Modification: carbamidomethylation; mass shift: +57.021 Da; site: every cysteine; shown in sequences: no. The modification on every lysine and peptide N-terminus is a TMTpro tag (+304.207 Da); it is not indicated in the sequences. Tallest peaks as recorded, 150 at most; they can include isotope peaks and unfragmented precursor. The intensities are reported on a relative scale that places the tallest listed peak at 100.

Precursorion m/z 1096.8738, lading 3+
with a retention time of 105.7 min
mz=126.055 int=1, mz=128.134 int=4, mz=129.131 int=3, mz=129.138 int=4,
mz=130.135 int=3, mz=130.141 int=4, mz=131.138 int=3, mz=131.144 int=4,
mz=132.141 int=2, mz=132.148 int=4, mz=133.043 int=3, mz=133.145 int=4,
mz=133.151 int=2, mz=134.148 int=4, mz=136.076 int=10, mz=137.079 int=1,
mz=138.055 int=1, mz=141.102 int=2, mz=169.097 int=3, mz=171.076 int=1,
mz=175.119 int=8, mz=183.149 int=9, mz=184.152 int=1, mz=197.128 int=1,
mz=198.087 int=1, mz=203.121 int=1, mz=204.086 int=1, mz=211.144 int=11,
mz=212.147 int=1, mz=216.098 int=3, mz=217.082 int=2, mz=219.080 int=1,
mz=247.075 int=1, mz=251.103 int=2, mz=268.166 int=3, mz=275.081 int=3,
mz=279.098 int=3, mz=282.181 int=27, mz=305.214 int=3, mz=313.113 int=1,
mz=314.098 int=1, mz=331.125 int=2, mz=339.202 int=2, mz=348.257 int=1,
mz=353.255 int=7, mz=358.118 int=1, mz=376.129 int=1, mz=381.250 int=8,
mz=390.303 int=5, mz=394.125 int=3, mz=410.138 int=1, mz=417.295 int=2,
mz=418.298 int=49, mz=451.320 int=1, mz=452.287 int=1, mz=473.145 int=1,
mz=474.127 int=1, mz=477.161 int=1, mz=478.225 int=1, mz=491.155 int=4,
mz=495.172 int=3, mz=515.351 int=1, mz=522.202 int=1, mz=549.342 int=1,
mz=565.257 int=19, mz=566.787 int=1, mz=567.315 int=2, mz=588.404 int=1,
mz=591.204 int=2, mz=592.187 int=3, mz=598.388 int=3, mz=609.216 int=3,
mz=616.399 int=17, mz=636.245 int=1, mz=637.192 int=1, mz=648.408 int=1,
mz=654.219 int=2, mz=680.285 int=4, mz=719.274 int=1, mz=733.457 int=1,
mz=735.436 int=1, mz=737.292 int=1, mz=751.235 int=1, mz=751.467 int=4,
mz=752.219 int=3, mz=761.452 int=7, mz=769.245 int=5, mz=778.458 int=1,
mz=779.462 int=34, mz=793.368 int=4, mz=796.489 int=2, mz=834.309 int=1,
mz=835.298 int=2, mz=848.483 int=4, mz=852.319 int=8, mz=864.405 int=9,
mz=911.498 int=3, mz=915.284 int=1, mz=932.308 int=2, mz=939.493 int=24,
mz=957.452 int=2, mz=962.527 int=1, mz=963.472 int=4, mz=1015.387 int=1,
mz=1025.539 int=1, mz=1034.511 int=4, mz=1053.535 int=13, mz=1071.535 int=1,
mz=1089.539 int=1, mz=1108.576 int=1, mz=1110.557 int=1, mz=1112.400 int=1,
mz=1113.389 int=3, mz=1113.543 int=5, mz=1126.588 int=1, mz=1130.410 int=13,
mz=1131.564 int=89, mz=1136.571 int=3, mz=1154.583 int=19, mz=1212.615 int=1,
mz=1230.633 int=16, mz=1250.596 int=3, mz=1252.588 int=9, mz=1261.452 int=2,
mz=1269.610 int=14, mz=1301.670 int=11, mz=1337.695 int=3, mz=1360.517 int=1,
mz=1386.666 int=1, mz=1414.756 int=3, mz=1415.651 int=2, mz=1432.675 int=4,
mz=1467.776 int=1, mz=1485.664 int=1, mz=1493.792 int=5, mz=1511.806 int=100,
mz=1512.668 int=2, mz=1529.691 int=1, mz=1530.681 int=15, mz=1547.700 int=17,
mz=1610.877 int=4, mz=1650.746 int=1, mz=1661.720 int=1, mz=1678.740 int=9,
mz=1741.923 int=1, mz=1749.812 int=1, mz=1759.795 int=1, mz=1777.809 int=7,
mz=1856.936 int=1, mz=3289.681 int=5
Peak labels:
175.12  y1 +R
478.23  y4 +STD
565.26  y5 +S
680.29  y6 +D
793.37  y7 +L
864.41  y8 +A
963.47  y9 +V
1034.51  y10 +A
1131.56  y11 +P
1230.63  y12 +V
1301.67  y13 +A
1414.76  y14 +L
1511.81  y15 +P
1610.88  y16 +V
1741.92  y17 +M
1856.94  y18 +D
418.30  b1 +L
515.35  b2 +P
616.40  b3 +T
779.46  b4 +Y
939.49  b5 +C
1053.54  b6 +N
1154.58  b7 +T
1269.61  b8 +D
1432.68  b9 +Y
1547.70  b10 +D
1678.74  b11 +M
1777.81  b12 +V
1113.54  y11-H2O
1212.62  y12-H2O
1493.79  y15-H2O
598.39  b3-H2O
761.45  b4-H2O
1136.57  b7-H2O
1252.59  b8-NH3
1415.65  b9-NH3
1529.69  b10-H2O
1530.68  b10-NH3
1661.72  b11-NH3
1759.80  b12-H2O
390.30  a1
588.40  a3
751.47  a4
911.50  a5
1025.54  a6
1126.59  a7
1650.75  a11
1749.81  a12
141.10  PA-CO internal
169.10  PA internal
183.15  PL-CO internal
197.13  VP internal
198.09  NT-H2O internal
211.14  PL internal
216.10  NT internal
217.08  TD internal
219.08  DM-CO internal
247.08  DM internal
251.10  DY-CO internal
268.17  AVP internal
275.08  CN internal
279.10  DY internal
282.18  PLA internal
313.11  NTD-H2O internal
331.13  NTD internal
339.20  AVPA internal
358.12  CNT-H2O internal
376.13  CNT internal
381.25  VPLA internal
394.13  DYD internal
410.14  YDM internal
452.29  PAVAL internal
491.16  CNTD internal
495.17  TDYD internal
522.20  PTYC internal
549.34  PLAVPA internal
567.32  PAVALD internal
636.25  PTYCN internal
737.29  PTYCNT internal
133.04  immonium C(cam)
136.08  immonium Y
305.21  intact tag
128.13  reporter
129.13  reporter
129.14  reporter
130.14  reporter
130.14  reporter
131.14  reporter
131.14  reporter
132.14  reporter
132.15  reporter
133.15  reporter
133.15  reporter
134.15  reporter
137.08  immonium Y 13C
184.15  PL-CO internal 13C
212.15  PL internal 13C
Sequences that fit:
- LPTYCNTDYDMVPLAVPAVALDSSTDR | very strong
Molecular formula: C137[13C]7H227N33[15N]2O48S2; Error: -0.6 ppm; Cleavages seen: 24 of 26; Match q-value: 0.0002; Residues whose order the peaks leave open: S24-D26

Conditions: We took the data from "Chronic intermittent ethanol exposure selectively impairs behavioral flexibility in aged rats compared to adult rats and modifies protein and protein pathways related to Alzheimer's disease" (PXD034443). Biological source: Rattus norvegicus. Proteins were cut into peptides with trypsin. The instrument used was Q Exactive HF.